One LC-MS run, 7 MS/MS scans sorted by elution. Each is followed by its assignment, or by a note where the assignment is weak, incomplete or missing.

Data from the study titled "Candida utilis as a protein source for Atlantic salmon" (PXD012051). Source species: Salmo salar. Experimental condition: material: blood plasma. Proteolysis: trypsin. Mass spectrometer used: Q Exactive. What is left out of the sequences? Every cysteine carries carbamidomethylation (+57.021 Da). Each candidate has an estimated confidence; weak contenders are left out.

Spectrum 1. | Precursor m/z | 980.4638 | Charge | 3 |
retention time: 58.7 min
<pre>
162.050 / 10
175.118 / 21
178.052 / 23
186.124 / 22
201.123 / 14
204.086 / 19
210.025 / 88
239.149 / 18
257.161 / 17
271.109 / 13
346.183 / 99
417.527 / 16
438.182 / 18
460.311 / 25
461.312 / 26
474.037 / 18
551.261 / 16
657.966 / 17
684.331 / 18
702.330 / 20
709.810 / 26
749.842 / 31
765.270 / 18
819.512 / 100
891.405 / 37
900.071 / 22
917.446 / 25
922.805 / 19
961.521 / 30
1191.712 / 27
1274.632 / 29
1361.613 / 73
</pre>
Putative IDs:
#1 GKATQSDLIENPWHGYSHASNAIDGNR via the M+1 peak, probability 0.65
#2 GKATQSDLIEN[+0.9840]PWHGYSHASNAIDGNR, probability 0.20
Species: Salmo salar
Observed mass: 2938.370 Da (M+1 peak)
Ions assigned (first sequence):
<pre>
162.050 / 10 unassigned
175.118 / 21 y1
178.052 / 23 unassigned
186.124 / 22 b2
201.123 / 14 unassigned
204.086 / 19 unassigned
210.025 / 88 unassigned
239.149 / 18 b3-H2O
257.161 / 17 b3
271.109 / 13 unassigned
346.183 / 99 y3
417.527 / 16 unassigned
438.182 / 18 unassigned
460.311 / 25 unassigned
461.312 / 26 unassigned
474.037 / 18 unassigned
551.261 / 16 unassigned
657.966 / 17 unassigned
684.331 / 18 unassigned
702.330 / 20 unassigned
709.810 / 26 unassigned
749.842 / 31 y14++
765.270 / 18 unassigned
819.512 / 100 unassigned
891.405 / 37 y16++
900.071 / 22 unassigned
917.446 / 25 y9
922.805 / 19 unassigned
961.521 / 30 unassigned
1191.712 / 27 unassigned
1274.632 / 29 unassigned
1361.613 / 73 y13
</pre>

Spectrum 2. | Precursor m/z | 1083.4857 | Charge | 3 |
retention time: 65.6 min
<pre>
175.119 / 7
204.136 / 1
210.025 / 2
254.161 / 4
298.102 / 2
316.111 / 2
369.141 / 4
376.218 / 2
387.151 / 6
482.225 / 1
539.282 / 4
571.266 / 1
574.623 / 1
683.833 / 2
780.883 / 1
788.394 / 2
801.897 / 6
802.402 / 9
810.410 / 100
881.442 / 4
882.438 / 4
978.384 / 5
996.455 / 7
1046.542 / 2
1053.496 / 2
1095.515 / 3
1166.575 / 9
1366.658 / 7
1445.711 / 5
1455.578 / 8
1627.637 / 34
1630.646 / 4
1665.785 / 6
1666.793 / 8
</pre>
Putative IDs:
#1 YLEEDYCRNPDGDPRPWCFTTSPSKR via the M+2 peak, probability 0.60
Observed mass: 3247.435 Da (M+2 peak)
Ions assigned:
<pre>
175.119 / 7 y1
204.136 / 1 unassigned
210.025 / 2 unassigned
254.161 / 4 int(PR)
298.102 / 2 unassigned
316.111 / 2 unassigned
369.141 / 4 unassigned
376.218 / 2 unassigned
387.151 / 6 unassigned
482.225 / 1 unassigned
539.282 / 4 unassigned
571.266 / 1 unassigned
574.623 / 1 unassigned
683.833 / 2 y11++
780.883 / 1 unassigned
788.394 / 2 unassigned
801.897 / 6 y13-NH3++
802.402 / 9 y13-NH3++ isotope
810.410 / 100 y13++
881.442 / 4 unassigned
882.438 / 4 unassigned
978.384 / 5 unassigned
996.455 / 7 unassigned
1046.542 / 2 unassigned
1053.496 / 2 unassigned
1095.515 / 3 unassigned
1166.575 / 9 unassigned
1366.658 / 7 y11
1445.711 / 5 unassigned
1455.578 / 8 b11
1627.637 / 34 b13
1630.646 / 4 unassigned
1665.785 / 6 unassigned
1666.793 / 8 unassigned
</pre>

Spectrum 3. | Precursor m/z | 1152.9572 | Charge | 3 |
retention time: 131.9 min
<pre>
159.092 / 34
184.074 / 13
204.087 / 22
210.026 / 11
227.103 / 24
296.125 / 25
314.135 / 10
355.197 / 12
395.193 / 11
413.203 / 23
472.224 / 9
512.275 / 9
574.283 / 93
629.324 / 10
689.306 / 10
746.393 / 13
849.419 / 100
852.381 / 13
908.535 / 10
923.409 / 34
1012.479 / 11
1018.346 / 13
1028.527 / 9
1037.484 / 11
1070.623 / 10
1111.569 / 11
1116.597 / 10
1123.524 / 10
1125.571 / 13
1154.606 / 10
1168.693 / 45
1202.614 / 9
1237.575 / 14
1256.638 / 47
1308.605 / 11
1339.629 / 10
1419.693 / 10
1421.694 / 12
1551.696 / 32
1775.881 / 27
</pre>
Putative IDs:
#1 FIKDPIEILVPESVVPGTVLASNIAYDPDNTK via the M+2 peak, probability 0.90
PTMs: none
Species: Salmo salar
Observed mass: 3455.850 Da (M+2 peak)
Ions assigned:
<pre>
159.092 / 34 unassigned
184.074 / 13 unassigned
204.087 / 22 unassigned
210.026 / 11 unassigned
227.103 / 24 unassigned
296.125 / 25 int(PES-H2O)
314.135 / 10 int(PES)
355.197 / 12 int(VPGT)
395.193 / 11 unassigned
413.203 / 23 int(VPES)
472.224 / 9 unassigned
512.275 / 9 int(PESVV)
574.283 / 93 y5
629.324 / 10 unassigned
689.306 / 10 y6
746.393 / 13 unassigned
849.419 / 100 unassigned
852.381 / 13 y7
908.535 / 10 unassigned
923.409 / 34 y8
1012.479 / 11 unassigned
1018.346 / 13 unassigned
1028.527 / 9 unassigned
1037.484 / 11 unassigned
1070.623 / 10 unassigned
1111.569 / 11 unassigned
1116.597 / 10 unassigned
1123.524 / 10 unassigned
1125.571 / 13 unassigned
1154.606 / 10 unassigned
1168.693 / 45 b10
1202.614 / 9 unassigned
1237.575 / 14 y11
1256.638 / 47 unassigned
1308.605 / 11 y12
1339.629 / 10 unassigned
1419.693 / 10 unassigned
1421.694 / 12 y13
1551.696 / 32 unassigned
1775.881 / 27 y17
</pre>

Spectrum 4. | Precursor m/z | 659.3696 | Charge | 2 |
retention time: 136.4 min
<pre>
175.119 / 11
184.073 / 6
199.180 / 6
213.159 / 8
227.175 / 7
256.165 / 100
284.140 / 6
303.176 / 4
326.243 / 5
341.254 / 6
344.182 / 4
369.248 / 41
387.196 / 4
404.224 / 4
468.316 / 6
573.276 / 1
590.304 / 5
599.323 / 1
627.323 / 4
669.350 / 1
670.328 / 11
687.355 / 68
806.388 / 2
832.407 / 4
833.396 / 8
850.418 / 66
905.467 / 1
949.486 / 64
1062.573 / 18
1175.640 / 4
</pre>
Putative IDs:
#1 [+43.0058]-VLIVYPWTQR, probability 0.90
PTMs: carbamylation on the N-terminus
Observed mass: 1316.725 Da
Ions assigned:
<pre>
175.119 / 11 y1
184.073 / 6 unassigned
199.180 / 6 int(LI-CO)
213.159 / 8 int(IV)
227.175 / 7 int(LI)
256.165 / 100 b2
284.140 / 6 int(PW)
303.176 / 4 y2
326.243 / 5 int(LIV)
341.254 / 6 a3
344.182 / 4 y5++
369.248 / 41 b3
387.196 / 4 y3-NH3
404.224 / 4 y3
468.316 / 6 b4
573.276 / 1 y4-NH3
590.304 / 5 y4
599.323 / 1 unassigned
627.323 / 4 unassigned
669.350 / 1 y5-H2O
670.328 / 11 y5-NH3
687.355 / 68 y5
806.388 / 2 unassigned
832.407 / 4 y6-H2O
833.396 / 8 y6-NH3
850.418 / 66 y6
905.467 / 1 unassigned
949.486 / 64 y7
1062.573 / 18 y8
1175.640 / 4 unassigned
</pre>

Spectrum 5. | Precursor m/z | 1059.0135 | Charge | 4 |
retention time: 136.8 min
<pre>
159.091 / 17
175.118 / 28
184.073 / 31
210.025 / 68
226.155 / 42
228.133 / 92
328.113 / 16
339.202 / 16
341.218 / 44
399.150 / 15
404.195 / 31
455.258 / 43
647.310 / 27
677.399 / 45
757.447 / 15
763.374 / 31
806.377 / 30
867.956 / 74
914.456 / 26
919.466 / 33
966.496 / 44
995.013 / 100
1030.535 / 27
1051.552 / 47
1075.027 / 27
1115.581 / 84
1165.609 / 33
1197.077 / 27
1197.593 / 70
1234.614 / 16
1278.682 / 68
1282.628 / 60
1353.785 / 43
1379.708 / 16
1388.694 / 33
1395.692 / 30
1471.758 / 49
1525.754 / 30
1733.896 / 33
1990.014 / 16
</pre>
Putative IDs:
#1 LFTWLLPDDASFQTQTSLYEYSVHTGDPVLQETCLR via the M+2 peak, probability 0.55
Observed mass: 4232.025 Da (M+2 peak)
Ions assigned:
<pre>
159.091 / 17 imm W
175.118 / 28 y1
184.073 / 31 unassigned
210.025 / 68 unassigned
226.155 / 42 unassigned
228.133 / 92 unassigned
328.113 / 16 unassigned
339.202 / 16 unassigned
341.218 / 44 unassigned
399.150 / 15 unassigned
404.195 / 31 unassigned
455.258 / 43 unassigned
647.310 / 27 unassigned
677.399 / 45 unassigned
757.447 / 15 unassigned
763.374 / 31 y13++
806.377 / 30 y6
867.956 / 74 unassigned
914.456 / 26 unassigned
919.466 / 33 y7
966.496 / 44 unassigned
995.013 / 100 unassigned
1030.535 / 27 unassigned
1051.552 / 47 unassigned
1075.027 / 27 unassigned
1115.581 / 84 y9
1165.609 / 33 unassigned
1197.077 / 27 unassigned
1197.593 / 70 unassigned
1234.614 / 16 y21++
1278.682 / 68 unassigned
1282.628 / 60 unassigned
1353.785 / 43 unassigned
1379.708 / 16 unassigned
1388.694 / 33 y12
1395.692 / 30 unassigned
1471.758 / 49 unassigned
1525.754 / 30 y13
1733.896 / 33 unassigned
1990.014 / 16 unassigned
</pre>

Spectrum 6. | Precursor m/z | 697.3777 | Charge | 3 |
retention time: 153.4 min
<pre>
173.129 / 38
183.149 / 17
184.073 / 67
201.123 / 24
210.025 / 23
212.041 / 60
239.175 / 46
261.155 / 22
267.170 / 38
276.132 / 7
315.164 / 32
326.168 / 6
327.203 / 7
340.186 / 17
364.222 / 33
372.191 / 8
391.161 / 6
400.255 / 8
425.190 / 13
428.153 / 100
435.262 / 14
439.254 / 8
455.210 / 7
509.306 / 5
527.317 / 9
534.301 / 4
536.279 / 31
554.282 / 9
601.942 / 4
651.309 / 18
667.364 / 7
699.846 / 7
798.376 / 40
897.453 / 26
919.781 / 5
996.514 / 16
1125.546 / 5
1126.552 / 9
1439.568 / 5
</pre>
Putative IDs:
#1 SLNIVIDPIEVVFDFQNK, probability 0.99
PTMs: none
Observed mass: 2089.111 Da
Ions assigned:
<pre>
173.129 / 38 a2
183.149 / 17 unassigned
184.073 / 67 unassigned
201.123 / 24 b2
210.025 / 23 unassigned
212.041 / 60 unassigned
239.175 / 46 unassigned
261.155 / 22 y2
267.170 / 38 unassigned
276.132 / 7 unassigned
315.164 / 32 b3
326.168 / 6 int(IDP)
327.203 / 7 int(NIV)
340.186 / 17 int(PIE)
364.222 / 33 unassigned
372.191 / 8 y3-NH3
391.161 / 6 int(DFQ)
400.255 / 8 unassigned
425.190 / 13 unassigned
428.153 / 100 unassigned
435.262 / 14 unassigned
439.254 / 8 int(IDPI)
455.210 / 7 int(DPIE)
509.306 / 5 b5-H2O
527.317 / 9 b5
534.301 / 4 unassigned
536.279 / 31 y4
554.282 / 9 y9-H2O++
601.942 / 4 unassigned
651.309 / 18 y5
667.364 / 7 unassigned
699.846 / 7 unassigned
798.376 / 40 y6
897.453 / 26 y7
919.781 / 5 unassigned
996.514 / 16 y8
1125.546 / 5 y9
1126.552 / 9 unassigned
1439.568 / 5 unassigned
</pre>

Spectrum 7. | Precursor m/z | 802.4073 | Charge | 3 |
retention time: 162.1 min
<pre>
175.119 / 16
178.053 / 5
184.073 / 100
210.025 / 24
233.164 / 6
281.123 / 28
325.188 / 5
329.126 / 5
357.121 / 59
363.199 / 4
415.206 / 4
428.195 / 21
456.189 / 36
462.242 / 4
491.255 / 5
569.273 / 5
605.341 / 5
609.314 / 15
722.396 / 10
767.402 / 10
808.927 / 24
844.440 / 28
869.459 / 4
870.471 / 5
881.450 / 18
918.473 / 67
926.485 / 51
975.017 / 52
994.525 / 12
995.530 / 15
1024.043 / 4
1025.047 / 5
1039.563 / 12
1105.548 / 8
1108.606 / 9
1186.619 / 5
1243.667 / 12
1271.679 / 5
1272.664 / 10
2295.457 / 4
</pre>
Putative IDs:
#1 DGITTSMASPSIGFLGFLFTWR via the M+1 peak, probability 0.90
PTMs: none
Species: Salmo salar
Observed mass: 2404.200 Da (M+1 peak)
Ions assigned:
<pre>
175.119 / 16 y1
178.053 / 5 unassigned
184.073 / 100 unassigned
210.025 / 24 unassigned
233.164 / 6 unassigned
281.123 / 28 unassigned
325.188 / 5 unassigned
329.126 / 5 unassigned
357.121 / 59 unassigned
363.199 / 4 unassigned
415.206 / 4 unassigned
428.195 / 21 unassigned
456.189 / 36 unassigned
462.242 / 4 y3
491.255 / 5 unassigned
569.273 / 5 unassigned
605.341 / 5 unassigned
609.314 / 15 y4
722.396 / 10 y5
767.402 / 10 unassigned
808.927 / 24 unassigned
844.440 / 28 unassigned
869.459 / 4 y6
870.471 / 5 y6 isotope
881.450 / 18 unassigned
918.473 / 67 unassigned
926.485 / 51 y7
975.017 / 52 unassigned
994.525 / 12 unassigned
995.530 / 15 unassigned
1024.043 / 4 unassigned
1025.047 / 5 unassigned
1039.563 / 12 y8
1105.548 / 8 unassigned
1108.606 / 9 unassigned
1186.619 / 5 y9
1243.667 / 12 y10
1271.679 / 5 unassigned
1272.664 / 10 unassigned
2295.457 / 4 unassigned
</pre>